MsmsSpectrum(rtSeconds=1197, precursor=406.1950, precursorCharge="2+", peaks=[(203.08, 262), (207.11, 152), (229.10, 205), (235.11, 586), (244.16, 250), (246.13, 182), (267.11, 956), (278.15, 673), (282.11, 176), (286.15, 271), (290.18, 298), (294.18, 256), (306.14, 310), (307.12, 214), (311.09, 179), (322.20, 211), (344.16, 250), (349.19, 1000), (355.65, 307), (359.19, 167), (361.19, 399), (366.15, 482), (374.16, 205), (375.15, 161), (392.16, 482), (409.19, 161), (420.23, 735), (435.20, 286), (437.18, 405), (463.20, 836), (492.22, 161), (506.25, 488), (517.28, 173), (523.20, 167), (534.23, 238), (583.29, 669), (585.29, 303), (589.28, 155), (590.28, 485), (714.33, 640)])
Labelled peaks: 229.10: b2, 278.15: y2, 306.14: internal YAA, 349.19: y3, 374.16: b3-H2O, 392.16: b3, 420.23: y4, 435.20: a4, 437.18: internal MYAA, 463.20: b4, 534.23: b5, 583.29: y5, 714.33: y6
Ranking:
#1 PMYAAMK (likely, 80%)
Precursor neutral mass: 810.375 Da

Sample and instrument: The sample derives from Flavobacterium johnsoniae. Sample conditions: medium: CYE medium. Protease for the digest: trypsin. The instrument in this experiment was timsTOF Pro.